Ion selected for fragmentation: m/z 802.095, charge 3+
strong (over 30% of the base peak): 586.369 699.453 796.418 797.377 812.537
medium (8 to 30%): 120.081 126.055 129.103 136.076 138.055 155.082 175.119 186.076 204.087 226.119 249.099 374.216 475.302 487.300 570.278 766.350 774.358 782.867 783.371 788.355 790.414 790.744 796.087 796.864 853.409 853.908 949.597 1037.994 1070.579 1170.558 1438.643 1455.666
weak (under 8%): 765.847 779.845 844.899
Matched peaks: 175.119 y1 | 374.216 y4 | 487.300 y5 | 586.369 y6 | 699.453 y7 | 812.537 y8 | 949.597 y9 | 475.302 y9(2+) | 1170.558 b9 | 1455.666 b12 | 796.864 b13(2+) | 853.409 b14(2+) | 249.099 b2-NH3 | 1438.643 b12-NH3 | 788.355 b13-NH3(2+) | 844.899 b14-NH3(2+) | 796.087 precursor-H2O(3+) | 796.418 precursor-NH3(3+) | 136.076 Imm-Y | 853.908 b14(2+) 13C
Top hit: QHVDRYELENGNHIIVLAAGR (strong)
Molecular formula: C104H166N34O32
Monoisotopic mass: 2403.2407 Da
Share of listed intensity explained: 65%
Backbone bonds with an ion: 8 of 20
Taxon: Bombyx mori

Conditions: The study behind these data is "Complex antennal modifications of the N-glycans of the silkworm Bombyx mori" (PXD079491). In terms of species, the sample is from Bombyx mori. The sample: extract: HILIC glycopeptide enrichment, trypsin in-solution digest. The protease here was trypsin. MS2 spectra: HCD, acquired on Q Exactive HF.